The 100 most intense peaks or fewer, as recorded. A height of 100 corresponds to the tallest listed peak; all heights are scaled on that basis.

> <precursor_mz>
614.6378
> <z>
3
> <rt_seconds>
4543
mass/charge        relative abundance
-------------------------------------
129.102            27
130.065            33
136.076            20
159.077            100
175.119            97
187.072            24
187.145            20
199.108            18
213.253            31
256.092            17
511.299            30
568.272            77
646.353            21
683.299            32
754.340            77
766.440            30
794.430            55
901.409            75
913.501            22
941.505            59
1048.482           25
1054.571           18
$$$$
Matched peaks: 129.102 = a2, 136.076 = immonium Y, 159.077 = internal AD-28, 175.119 = y1, 187.072 = internal AD, 199.108 = internal PT, 511.299 = b5, 568.272 = y4, 683.299 = y5, 754.340 = y6, 766.440 = a7, 794.430 = b7, 901.409 = y7, 913.501 = a8, 941.505 = b8, 1048.482 = y8
ID: GVRPTPWFFADYTER, 0.99
Modified residues: none
Calculated mass: 1840.8897 Da
Precursor mass error: +1.0 ppm
Matched intensity: 85%
Bond coverage: 7 of 14
Order not fixed by the main ion series: G1-T5, P6-W7, Y12-E14

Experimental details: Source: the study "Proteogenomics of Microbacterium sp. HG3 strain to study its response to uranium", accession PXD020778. The sample was sourced from Microbacterium sp. The sample: strain: HG3. Digestion protease: trypsin. Which instrument? Q Exactive HF.